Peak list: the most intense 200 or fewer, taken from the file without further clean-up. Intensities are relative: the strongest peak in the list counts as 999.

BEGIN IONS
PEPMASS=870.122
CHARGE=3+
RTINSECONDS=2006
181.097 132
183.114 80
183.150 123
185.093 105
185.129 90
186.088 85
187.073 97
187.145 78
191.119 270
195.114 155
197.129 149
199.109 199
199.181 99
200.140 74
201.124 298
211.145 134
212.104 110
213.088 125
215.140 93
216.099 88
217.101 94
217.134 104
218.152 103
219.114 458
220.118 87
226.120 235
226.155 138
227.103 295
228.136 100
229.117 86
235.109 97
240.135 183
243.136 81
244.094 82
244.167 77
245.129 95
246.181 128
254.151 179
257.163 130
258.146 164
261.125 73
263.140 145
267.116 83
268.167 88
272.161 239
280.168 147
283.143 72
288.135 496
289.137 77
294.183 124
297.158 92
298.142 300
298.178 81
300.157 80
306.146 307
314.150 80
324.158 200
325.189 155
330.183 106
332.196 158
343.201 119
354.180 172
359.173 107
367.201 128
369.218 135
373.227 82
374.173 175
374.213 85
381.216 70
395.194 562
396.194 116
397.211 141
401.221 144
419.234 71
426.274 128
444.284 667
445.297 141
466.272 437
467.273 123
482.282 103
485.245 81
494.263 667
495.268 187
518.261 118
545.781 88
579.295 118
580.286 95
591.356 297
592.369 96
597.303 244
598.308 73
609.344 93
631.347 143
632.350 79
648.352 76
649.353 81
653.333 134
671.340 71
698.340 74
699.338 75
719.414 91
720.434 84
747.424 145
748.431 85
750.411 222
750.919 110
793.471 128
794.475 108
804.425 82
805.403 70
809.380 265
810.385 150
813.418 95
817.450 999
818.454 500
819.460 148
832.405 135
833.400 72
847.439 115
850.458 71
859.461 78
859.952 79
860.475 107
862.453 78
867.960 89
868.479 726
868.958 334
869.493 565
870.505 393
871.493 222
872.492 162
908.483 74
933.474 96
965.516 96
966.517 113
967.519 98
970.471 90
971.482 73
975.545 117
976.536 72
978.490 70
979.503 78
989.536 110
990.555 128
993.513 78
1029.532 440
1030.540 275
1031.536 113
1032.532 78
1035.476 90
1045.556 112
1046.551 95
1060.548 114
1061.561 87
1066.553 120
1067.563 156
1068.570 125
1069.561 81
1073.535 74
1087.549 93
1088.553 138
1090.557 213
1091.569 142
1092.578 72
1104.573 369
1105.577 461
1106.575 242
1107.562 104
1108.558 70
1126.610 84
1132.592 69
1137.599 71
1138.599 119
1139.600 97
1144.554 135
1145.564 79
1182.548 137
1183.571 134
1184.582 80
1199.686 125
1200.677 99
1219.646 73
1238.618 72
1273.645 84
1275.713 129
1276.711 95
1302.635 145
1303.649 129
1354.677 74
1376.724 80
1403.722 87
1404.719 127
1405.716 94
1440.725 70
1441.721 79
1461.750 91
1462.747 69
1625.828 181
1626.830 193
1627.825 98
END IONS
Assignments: 817.450 y7+, 444.284 y4+, 494.263 PPEAV internal, 395.194 APPE internal, 818.454 y7+ M+1, 288.135 b3-H2O+, 219.114 b2+, 1029.532 y9+, 306.146 b3+, 298.142 PEA internal, 591.356 y5+, 1030.540 y9+ M+1, 191.119 a2+, 597.303 PQQKD internal, 272.161 SLA internal, 324.158 PPE internal, 1626.830 y14+ M+1, 495.268 PPEAV internal M+1, 1625.828 y14+, 254.151 SLA-H2O internal, 374.173 PEF internal, 354.180 PQQ internal, 325.189 VPQ internal, 819.460 y7+ M+2, 280.168 PTV-H2O internal, 401.221 b4-H2O+, 397.211 PEAV internal, 1144.554 y10+, 369.218 SLAP internal, 426.274 y4-H2O+, 246.181 y2+, 396.194 APPE internal M+1, 966.517 b10-H2O+ M+1, 1031.536 y9+ M+2, 1627.825 y14+ M+2, 967.519 b10-H2O+ M+2, 965.516 b10-H2O+, 813.418 b8+, 268.167 AVP internal, 220.118 b2+ M+1, 298.178 PTV internal, 300.157 EAV internal, 1145.564 y10+ M+1, 1032.532 y9+ M+3, 289.137 b3-H2O+ M+1, 598.308 PQQKD internal M+1, 671.340 PEFPTV internal, 419.234 b4+
Best hit: AFSLAPPEAVPQQKDPDPEFPTVK
ID confidence: 90%
Other candidates: -
Mods: none | Molecular formula: C120H182N28O37 | Calculated monoisotopic mass: 2607.3221 Da | Matched intensity: 36% | Source protein: Phosphoglucomutase 2 (PGM2, H0VP49) | Stretches of unproven order: A1-F2, A5-E8, A9-V10, P11-K14, P16-D17, P18-E19, P21-T22, V23-K24

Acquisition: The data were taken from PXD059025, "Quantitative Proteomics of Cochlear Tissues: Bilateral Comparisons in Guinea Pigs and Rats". Organisms in this study: Rattus norvegicus and Cavia porcellus. The protease here was trypsin. The peptide ions were fragmented by HCD; the mass spectrometer was Q Exactive.